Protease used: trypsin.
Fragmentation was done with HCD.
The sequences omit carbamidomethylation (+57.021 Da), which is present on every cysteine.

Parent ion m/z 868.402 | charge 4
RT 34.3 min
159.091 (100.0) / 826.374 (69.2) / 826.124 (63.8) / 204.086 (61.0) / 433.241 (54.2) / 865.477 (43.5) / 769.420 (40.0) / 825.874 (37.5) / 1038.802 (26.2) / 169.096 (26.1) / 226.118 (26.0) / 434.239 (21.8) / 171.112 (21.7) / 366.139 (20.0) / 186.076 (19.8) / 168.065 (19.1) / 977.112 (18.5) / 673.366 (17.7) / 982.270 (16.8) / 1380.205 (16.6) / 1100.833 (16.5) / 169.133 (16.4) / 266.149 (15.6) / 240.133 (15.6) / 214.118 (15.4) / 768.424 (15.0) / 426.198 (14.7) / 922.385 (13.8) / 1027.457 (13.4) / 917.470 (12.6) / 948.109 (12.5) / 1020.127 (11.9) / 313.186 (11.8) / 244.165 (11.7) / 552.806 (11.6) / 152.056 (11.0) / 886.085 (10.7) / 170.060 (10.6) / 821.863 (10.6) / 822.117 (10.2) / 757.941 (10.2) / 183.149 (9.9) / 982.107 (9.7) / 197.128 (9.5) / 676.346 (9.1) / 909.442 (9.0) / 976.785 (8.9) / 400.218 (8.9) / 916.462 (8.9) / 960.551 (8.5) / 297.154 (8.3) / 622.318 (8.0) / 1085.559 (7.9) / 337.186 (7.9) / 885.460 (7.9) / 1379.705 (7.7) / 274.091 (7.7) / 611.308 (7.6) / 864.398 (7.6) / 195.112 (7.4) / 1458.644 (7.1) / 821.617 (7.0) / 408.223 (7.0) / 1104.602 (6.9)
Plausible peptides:
- AVWGESGELVCTKPIPCQPTHFWNDENGNK: about even
Neutral mass: 3469.579 Da
Annotation: 1458.644 = y12, 922.385 = y15^2 +PCQ, 1027.457 = y17^2 +PI, 976.785 = y25^3, 1038.802 = y27^3 +GE, 1100.833 = y28^3 +W, 825.874 = y28^4, 171.112 = b2 +AV, 159.091 = immonium W, 826.124 = y28^4 iso1, 826.374 = y28^4 iso2, 977.112 = y25^3 iso1